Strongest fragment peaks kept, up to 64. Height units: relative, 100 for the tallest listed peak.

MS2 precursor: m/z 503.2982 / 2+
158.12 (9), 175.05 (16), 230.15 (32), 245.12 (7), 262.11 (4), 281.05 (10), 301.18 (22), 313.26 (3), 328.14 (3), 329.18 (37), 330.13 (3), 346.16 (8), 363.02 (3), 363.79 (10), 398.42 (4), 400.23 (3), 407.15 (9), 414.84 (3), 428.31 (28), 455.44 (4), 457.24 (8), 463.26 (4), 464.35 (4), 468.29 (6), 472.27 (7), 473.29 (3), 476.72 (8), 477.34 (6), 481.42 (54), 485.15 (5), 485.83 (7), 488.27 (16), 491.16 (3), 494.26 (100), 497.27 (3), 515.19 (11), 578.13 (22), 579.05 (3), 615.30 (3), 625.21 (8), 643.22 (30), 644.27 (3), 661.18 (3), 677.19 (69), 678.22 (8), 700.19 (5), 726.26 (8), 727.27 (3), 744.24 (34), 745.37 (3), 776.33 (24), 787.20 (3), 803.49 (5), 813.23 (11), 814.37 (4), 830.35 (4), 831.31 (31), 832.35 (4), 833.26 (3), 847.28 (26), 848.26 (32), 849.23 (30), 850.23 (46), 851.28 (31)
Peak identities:
* 175.05 = y1 +R
* 262.11 = y2 +S
* 363.02 = y3 +T
* 491.16 = y4 +Q
* 578.13 = y5 +S
* 677.19 = y6 +V
* 329.18 = b1 +(+229.16)-V
* 428.31 = b2 +V
* 515.19 = b3 +S
* 643.22 = b4 +Q
* 744.24 = b5 +T
* 831.31 = b6 +S
* 497.27 = b3-H2O
* 625.21 = b4-H2O
* 726.26 = b5-H2O
* 813.23 = b6-H2O
* 301.18 = a1
* 400.23 = a2
* 615.30 = a4
* 494.26 = parent-H2O++
* 579.05 = y5 M+1
* 644.27 = b4 M+1
* 678.22 = y6 M+1
* 745.37 = b5 M+1
* 832.35 = b6 M+1
Sequence: (+229.16)-VVSQTSR
Conf.: 99%
Modifications: a TMT 6/10/11-plex tag on the N-terminus
Formula: C39[13C]4H77N12[15N]O14
Theoretical neutral mass: 1004.5817 Da
Mass error: +0.1 ppm
Intensity explained: 51%
Cleavages seen: 6 of 6
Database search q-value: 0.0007
Protein match: Signal peptide peptidase-like 2B (Sppl2b, Q3TD49)
Taxon: Mus musculus
Order taken from the database: none

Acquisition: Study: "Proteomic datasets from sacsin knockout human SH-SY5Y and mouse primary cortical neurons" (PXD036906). Sample: Mus musculus. Digestion of the proteins employed trypsin. MS2 fragmentation method: CID. Fragment masses are of low resolution, good to about 0.5 m/z.